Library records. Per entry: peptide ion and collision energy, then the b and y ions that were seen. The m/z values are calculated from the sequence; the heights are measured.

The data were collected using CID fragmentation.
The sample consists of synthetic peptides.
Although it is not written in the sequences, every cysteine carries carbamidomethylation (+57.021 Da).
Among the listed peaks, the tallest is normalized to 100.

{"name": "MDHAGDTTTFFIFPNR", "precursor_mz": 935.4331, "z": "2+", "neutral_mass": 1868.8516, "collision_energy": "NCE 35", "productMz": [289.162,384.134,386.215,455.171,465.685,512.192,533.283,539.219,622.327,627.219,646.367,669.295,708.351,728.267,742.829,791.356,793.436,812.399,829.315,869.913,930.362,940.504,1041.552,1077.431,1142.599,1224.499,1243.647,1337.583,1358.674,1415.695,1484.651,1486.733,1581.704,1623.791,1695.747,1738.818], "relInt": [1,13,30,11,1,5,76,1,1,21,24,1,3,10,2,2,43,100,9,13,1,17,24,23,26,26,52,84,14,74,67,36,3,1,3,1], "annotation": ["y2","b3","y3","b4","b9++","b5","y4","b10++","y10++","b6","y5","b12++","y12++","b7","b13++","b14++","y6","y14++","b8","y15++","b9","y7","y8","b10","y9","b11","y10","b12","y11","y12","b13","y13","b14","y14","b15","y15"]}

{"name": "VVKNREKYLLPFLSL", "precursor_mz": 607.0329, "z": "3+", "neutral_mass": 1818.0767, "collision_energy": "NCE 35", "productMz": [199.144,219.134,221.145,299.195,327.239,332.218,363.716,427.764,441.282,479.286,509.296,547.336,565.838,576.339,597.383,622.380,670.906,689.423,726.426,744.440,746.930,800.982,810.977,844.498,854.521,860.511,965.571,1017.584,1093.666,1130.668,1243.752,1492.852], "relInt": [1,12,1,1,1,2,1,1,1,1,1,1,5,9,1,17,3,1,1,36,1,100,4,33,1,1,1,1,1,1,1,1], "annotation": ["b2","y2","b4++","b5++","b3","y3","b6++","b7++","b4","y4","b8++","y9++","b9++","y5","b5","b10++","b11++","y6","b6","b12++","y12++","b13++","y13++","b14++","b7","y14++","y8","b8","y9","b9","b10","y12"]}

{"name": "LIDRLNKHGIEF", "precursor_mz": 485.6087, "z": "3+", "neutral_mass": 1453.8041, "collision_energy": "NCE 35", "productMz": [166.086,227.175,295.129,306.197,342.202,363.219,408.213,427.266,465.234,479.261,498.303,524.307,557.312,580.849,602.293,611.388,614.825,645.370,671.367,725.430,730.388,844.431,853.525,1047.606,1160.690], "relInt": [18,6,2,2,2,5,63,6,11,18,1,4,9,20,4,4,45,100,44,4,1,1,1,1,1], "annotation": ["y1","b2","y2","b5++","b3","b6++","y3","b7++","y4","y8++","b4","b9++","y9++","b10++","y5","b5","y10++","b11++","y11++","b6","y6","y7","b7","b9","b10"]}

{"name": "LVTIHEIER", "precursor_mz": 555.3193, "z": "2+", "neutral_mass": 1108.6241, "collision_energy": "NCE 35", "productMz": [175.119,213.160,304.162,314.207,342.177,398.719,403.742,417.246,427.292,449.243,468.263,498.777,546.288,564.350,683.347,693.393,796.431,806.477,897.479,935.520,996.547], "relInt": [2,8,2,11,30,9,1,8,2,100,1,17,50,3,69,5,16,2,52,6,1], "annotation": ["y1","b2","y2","b3","y5++","y6++","b7++","y3","b4","y7++","b8++","y8++","y4","b5","y5","b6","y6","b7","y7","b8","y8"]}

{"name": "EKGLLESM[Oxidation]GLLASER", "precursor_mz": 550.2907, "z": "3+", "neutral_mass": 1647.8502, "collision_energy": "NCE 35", "productMz": [158.087,175.119,196.100,214.629,231.619,258.145,271.171,288.161,304.162,315.166,335.692,344.703,373.214,379.208,391.194,428.250,446.731,452.726,462.231,481.237,490.247,537.779,541.334,575.315,594.321,611.311,629.839,667.853,670.377,673.355,688.399,696.364,737.877,745.420,757.409,760.411,892.456,904.444,961.466,979.488,1074.550,1108.530,1187.634,1258.671], "relInt": [1,2,1,1,1,2,1,8,4,1,1,2,2,1,39,4,4,4,92,4,18,36,18,100,25,9,25,1,9,4,6,6,1,17,3,1,1,2,4,1,5,1,1,1], "annotation": ["b3++","y1","y3++","b4++","y4++","b2","b5++","y5++","y2","b3","b6++","y6++","y7++","b7++","y3","b4","y8++","b8++","y4","b9++","y9++","b10++","b5","y5","b11++","y11++","b12++","y12++","b6","b13++","y6","y13++","b14++","y7","b7","y14++","y8","b8","b9","y9","b10","y10","b11","b12"]}

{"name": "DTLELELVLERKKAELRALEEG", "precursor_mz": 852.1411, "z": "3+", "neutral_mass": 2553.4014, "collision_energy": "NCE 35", "productMz": [330.166,334.124,394.219,447.209,458.740,459.209,494.259,518.246,558.306,572.293,622.354,656.361,674.347,700.404,701.335,720.409,764.926,784.456,787.431,814.419,819.975,821.468,871.002,884.496,913.488,916.473,927.544,941.038,987.511,992.065,1019.089,1026.572,1048.607,1054.607,1111.149,1113.129,1115.605,1155.614,1169.671,1175.671,1243.700,1311.715,1399.802,1439.810,1567.905,1767.985], "relInt": [1,1,1,1,1,7,1,1,10,5,3,4,5,37,14,5,21,55,21,35,16,37,42,11,6,11,68,6,32,88,4,3,100,4,6,79,15,3,33,11,4,4,1,6,1,1], "annotation": ["b3","y3","y7++","y4","y8++","b4","y9++","y5","y10++","b5","y11++","b11++","y6","y12++","b6","b12++","y13++","b13++","y7","b7","b14++","y14++","y15++","b15++","b8","y8","y16++","b16++","y9","y17++","b17++","b9","y18++","b18++","b19++","y19++","y10","b10","y20++","b20++","y11","b11","y12","b12","b13","b15"]}

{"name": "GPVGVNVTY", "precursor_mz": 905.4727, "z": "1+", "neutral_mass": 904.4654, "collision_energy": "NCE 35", "productMz": [254.150,283.129,311.171,382.197,410.240,496.240,524.283,595.309,623.351,652.330,724.399,751.398,848.451], "relInt": [1,4,2,14,22,11,19,31,72,8,100,5,2], "annotation": ["b3","y2","b4","y3","b5","y4","b6","y5","b7","y6","b8","y7","y8"]}

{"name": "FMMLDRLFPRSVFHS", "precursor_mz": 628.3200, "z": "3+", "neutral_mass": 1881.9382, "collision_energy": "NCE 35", "productMz": [243.109,245.126,279.116,390.177,397.688,410.157,415.219,454.230,488.754,489.246,523.241,527.764,545.296,576.278,576.291,638.268,654.341,680.860,732.379,737.402,747.391,794.369,802.922,820.926,829.432,868.442,889.455,907.453,976.500,1054.521,1089.584,1151.574], "relInt": [2,1,2,1,1,3,1,1,1,1,3,4,2,18,18,2,2,1,1,4,6,7,15,100,2,4,5,1,1,3,1,1], "annotation": ["y2","y4++","b2","y3","b6++","b3","y7++","b7++","y8++","y4","b4","b8++","y9++","y5","b9++","b5","b10++","y11++","y6","y12++","b12++","b6","y13++","b13++","y7","y14++","b14++","b7","y8","b8","y9","b9"]}

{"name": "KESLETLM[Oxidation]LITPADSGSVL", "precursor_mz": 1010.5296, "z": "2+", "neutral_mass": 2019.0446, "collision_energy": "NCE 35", "productMz": [318.202,345.177,375.224,458.261,462.256,531.281,577.283,587.304,638.347,648.320,688.351,722.392,745.373,779.905,801.435,823.421,846.420,851.932,895.448,944.982,948.471,959.504,1061.555,1072.589,1174.639,1219.624,1275.687,1332.708,1372.739,1433.756,1443.776,1558.803,1562.798,1645.835,1702.857,1762.914,1789.889,1891.957], "relInt": [1,1,1,1,1,1,1,3,2,1,2,1,45,3,9,2,82,2,8,29,11,6,9,7,100,6,57,2,1,2,4,4,1,1,1,1,1,1], "annotation": ["y3","b3","y4","b4","y5","b9++","y6","b5","b11++","y7","b6","b13++","y8","b14++","b7","b15++","y9","b16++","b17++","b18++","b8","y10","b9","y11","b10","y12","b11","y13","b12","y14","b13","b14","y15","b15","b16","y17","b17","y18"]}

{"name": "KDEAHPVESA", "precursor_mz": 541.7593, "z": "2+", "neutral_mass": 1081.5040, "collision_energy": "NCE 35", "productMz": [177.087,244.129,306.130,373.172,389.198,444.209,453.719,477.712,497.235,502.251,581.268,639.310,678.321,710.347,777.389,839.389,906.432,954.416], "relInt": [3,5,8,6,8,8,31,6,50,100,96,16,4,8,21,4,9,12], "annotation": ["y2","b2","y3","b3","b7++","b4","b8++","y9++","b9++","y5","b5","y6","b6","y7","b7","y8","b8","y9"]}

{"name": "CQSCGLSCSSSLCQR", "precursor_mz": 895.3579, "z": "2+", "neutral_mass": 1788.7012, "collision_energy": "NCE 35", "productMz": [289.096,303.178,376.129,419.198,463.208,499.213,536.159,576.292,593.181,599.271,627.782,663.324,706.265,707.797,750.356,751.313,793.297,815.343,837.388,953.327,997.419,1040.359,1084.451,1127.391,1197.535,1214.423,1254.557,1327.508,1414.587,1487.538,1501.619,1615.597], "relInt": [10,1,8,1,35,1,7,19,2,3,3,26,18,5,33,11,8,3,42,6,49,6,100,7,17,5,26,11,18,3,55,5], "annotation": ["b2","y2","b3","y7++","y3","y8++","b4","y4","b5","y10++","y11++","y5","b6","y12++","y6","y13++","b7","y14++","y7","b8","y8","b9","y9","b10","y10","b11","y11","b12","y12","b13","y13","b14"]}

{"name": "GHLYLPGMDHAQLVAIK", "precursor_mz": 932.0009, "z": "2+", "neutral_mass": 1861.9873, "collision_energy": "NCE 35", "productMz": [308.172,331.234,430.302,435.221,440.274,471.235,543.386,561.263,563.308,584.319,640.345,671.445,681.372,696.887,717.353,738.393,742.482,766.888,778.419,802.406,834.961,858.948,869.434,879.541,903.490,984.461,994.568,1121.520,1125.609,1182.630,1192.557,1279.683,1320.615,1392.767,1433.699,1532.768,1555.830,1603.805,1668.914,1716.889,1805.973], "relInt": [7,3,2,1,1,10,1,1,1,40,6,3,3,2,2,2,2,5,3,17,16,22,3,8,8,3,5,2,3,5,1,100,1,12,2,5,9,2,2,1,1], "annotation": ["b3","y3","y4","b8++","y8++","b4","y5","b10++","y10++","b5","y12++","y6","b6","y13++","b13++","b7","y7","b14++","y14++","b15++","y15++","b16++","b8","y8","y16++","b9","y9","b10","y10","y11","b11","y12","b12","y13","b13","b14","y14","b15","y15","b16","y16"]}

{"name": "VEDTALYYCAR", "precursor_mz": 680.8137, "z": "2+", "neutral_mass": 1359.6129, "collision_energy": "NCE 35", "productMz": [229.118,246.156,344.145,406.187,423.202,445.193,509.245,516.230,566.758,569.250,629.314,631.280,732.313,792.377,845.397,916.435,955.441,1017.482,1115.471,1132.509,1186.509,1261.552], "relInt": [6,3,8,26,1,8,1,31,5,77,52,10,100,39,84,21,13,9,5,27,5,1], "annotation": ["b2","y2","b3","y3","y6++","b4","y8++","b5","y9++","y4","b6","y10++","y5","b7","y6","y7","b8","y8","b9","y9","b10","y10"]}

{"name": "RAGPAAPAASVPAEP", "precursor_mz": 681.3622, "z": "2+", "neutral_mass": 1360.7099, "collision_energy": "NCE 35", "productMz": [228.146,245.113,285.167,311.177,316.150,346.696,382.214,382.220,413.203,425.730,453.257,475.264,512.271,524.294,559.309,599.304,621.347,623.831,670.341,692.384,741.378,763.421,838.430,850.453,909.468,949.521,980.505,1046.574,1077.557,1117.611,1134.579,1205.616,1246.654], "relInt": [1,1,1,1,1,1,1,1,30,1,1,2,2,6,2,1,1,100,1,1,1,2,4,2,1,69,1,1,1,3,1,1,3], "annotation": ["b2","y2","b3","b7++","y3","b8++","b9++","b4","y4","b10++","b5","b11++","y5","b6","b13++","y6","b7","b14++","y7","b8","y8","b9","y9","b10","y10","b11","y11","b12","y12","b13","y13","y14","b14"]}